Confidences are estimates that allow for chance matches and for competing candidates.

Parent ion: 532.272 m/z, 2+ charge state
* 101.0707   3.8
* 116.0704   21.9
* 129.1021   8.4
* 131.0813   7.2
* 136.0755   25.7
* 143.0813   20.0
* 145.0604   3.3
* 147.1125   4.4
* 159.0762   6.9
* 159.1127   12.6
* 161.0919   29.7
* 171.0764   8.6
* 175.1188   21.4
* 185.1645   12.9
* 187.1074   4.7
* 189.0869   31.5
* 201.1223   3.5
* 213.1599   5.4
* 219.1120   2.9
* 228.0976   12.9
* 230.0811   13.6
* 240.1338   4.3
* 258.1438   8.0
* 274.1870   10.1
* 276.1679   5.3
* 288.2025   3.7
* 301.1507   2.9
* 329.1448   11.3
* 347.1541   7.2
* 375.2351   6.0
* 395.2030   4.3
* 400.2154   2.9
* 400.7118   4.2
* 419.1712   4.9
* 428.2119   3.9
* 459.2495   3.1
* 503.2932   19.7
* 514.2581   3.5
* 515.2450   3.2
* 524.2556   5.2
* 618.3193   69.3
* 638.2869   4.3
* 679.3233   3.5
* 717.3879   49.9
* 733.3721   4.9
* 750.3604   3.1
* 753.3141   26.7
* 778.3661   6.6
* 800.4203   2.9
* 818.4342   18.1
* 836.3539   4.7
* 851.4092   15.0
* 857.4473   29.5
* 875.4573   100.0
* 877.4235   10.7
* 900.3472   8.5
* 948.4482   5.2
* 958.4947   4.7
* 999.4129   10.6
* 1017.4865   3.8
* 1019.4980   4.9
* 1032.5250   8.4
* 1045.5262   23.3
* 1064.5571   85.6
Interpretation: STGTVDQVTR
Certainty: 0.99
Close rivals: n/a
Calculated monoisotopic mass: 1062.5306 Da
Share of listed intensity explained: 54%
Backbone bonds with an ion: 8 of 9
Order taken from the database: S1-T2
Marked peaks: 875.4573 y8, 618.3193 y5, 717.3879 y6, 189.0869 b2, 161.0919 a2, 857.4473 y8-H2O, 175.1188 y1, 503.2932 y4, 818.4342 y7, 228.0976 b3-H2O, 329.1448 b4-H2O, 171.0764 b2-H2O, 258.1438 internal-GTV, 347.1541 b4, 131.0813 internal-TG-CO, 159.0762 internal-TG, 375.2351 y3, 276.1679 y2, 958.4947 y9-H2O, 240.1338 internal-GTV-H2O, 400.7118 y7-H2O++, 428.2119 b5-H2O, 101.0707 immonium Q, 201.1223 internal-TV, 800.4203 y7-H2O, 301.1507 y5-NH3++

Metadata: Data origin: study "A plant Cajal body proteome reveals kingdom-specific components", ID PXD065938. Species: Nicotiana benthamiana. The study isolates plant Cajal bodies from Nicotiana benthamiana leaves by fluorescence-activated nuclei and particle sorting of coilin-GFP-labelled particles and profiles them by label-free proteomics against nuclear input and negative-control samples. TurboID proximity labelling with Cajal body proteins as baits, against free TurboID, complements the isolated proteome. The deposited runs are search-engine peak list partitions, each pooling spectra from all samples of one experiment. Formaldehyde-fixed leaves; FANS then FAPS of CoilinA-GFP particles, ultracentrifugation; or TurboID biotin labelling with streptavidin enrichment. SDS-PAGE in-gel digestion, C18 StageTips; nanoLC-MS/MS on Exploris 480 (top20 HCD) or Q Exactive HF (top7). Protein digestion was performed with trypsin. Charge deconvolution was applied to those fragments whose charge was readable.